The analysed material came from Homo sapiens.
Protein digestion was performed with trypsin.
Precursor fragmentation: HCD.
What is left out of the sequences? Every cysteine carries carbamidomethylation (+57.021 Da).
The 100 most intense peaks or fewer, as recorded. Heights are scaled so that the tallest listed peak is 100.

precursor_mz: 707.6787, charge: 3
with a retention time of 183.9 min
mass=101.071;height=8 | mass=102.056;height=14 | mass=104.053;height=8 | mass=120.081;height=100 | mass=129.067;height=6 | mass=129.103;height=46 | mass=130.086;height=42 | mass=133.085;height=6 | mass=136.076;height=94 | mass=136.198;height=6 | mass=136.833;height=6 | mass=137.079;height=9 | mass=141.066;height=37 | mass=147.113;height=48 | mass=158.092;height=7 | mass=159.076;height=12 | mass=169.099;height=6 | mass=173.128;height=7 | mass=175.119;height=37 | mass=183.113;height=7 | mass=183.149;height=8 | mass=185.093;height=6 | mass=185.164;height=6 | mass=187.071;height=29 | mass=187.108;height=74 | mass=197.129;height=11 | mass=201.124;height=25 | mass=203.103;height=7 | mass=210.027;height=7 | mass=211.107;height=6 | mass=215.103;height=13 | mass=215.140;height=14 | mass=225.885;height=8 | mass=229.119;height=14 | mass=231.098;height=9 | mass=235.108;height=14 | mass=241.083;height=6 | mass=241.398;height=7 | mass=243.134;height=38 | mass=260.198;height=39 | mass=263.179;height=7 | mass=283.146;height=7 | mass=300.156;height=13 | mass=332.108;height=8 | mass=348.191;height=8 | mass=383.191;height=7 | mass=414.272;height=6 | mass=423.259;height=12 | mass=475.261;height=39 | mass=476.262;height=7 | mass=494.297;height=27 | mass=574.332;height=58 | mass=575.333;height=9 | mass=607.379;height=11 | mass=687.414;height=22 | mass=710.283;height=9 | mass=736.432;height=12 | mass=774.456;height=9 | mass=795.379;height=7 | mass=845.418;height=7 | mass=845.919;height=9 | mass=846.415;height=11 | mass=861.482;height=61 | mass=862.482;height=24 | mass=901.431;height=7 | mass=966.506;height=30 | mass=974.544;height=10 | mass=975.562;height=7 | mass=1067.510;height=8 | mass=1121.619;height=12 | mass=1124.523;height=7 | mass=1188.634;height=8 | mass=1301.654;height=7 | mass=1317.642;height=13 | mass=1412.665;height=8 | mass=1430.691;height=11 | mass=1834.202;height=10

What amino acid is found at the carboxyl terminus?
Arginine, i.e. R.

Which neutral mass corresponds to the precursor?
First m/z − 1.00728, then × 3: 2120.014 Da.

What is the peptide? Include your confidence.
* DVSDEYQYFLSSLVSNVR | very high

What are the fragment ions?
m/z 120.081: immonium F
m/z 136.076: immonium Y
m/z 187.108: a2
m/z 861.482: y8
m/z 574.332: y5
m/z 475.261: y4
m/z 175.119: y1
m/z 201.124: internal-LS
m/z 862.482: y8 M+1
m/z 687.414: y6
m/z 102.056: immonium E
m/z 215.103: b2
m/z 1121.619: y10
m/z 974.544: y9
m/z 575.333: y5 M+1
m/z 137.079: immonium Y M+1
m/z 774.456: y7
m/z 101.071: immonium Q
m/z 332.108: internal-SDE
m/z 348.191: internal-FLS
m/z 476.262: y4 M+1
m/z 158.092: y1-17
m/z 183.113: internal-LS-18
m/z 901.431: y15-18^2
m/z 173.128: internal-LS-28

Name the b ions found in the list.
b2.

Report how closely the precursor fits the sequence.
m/z calculated: 707.6760. Resulting error: +3.8 ppm.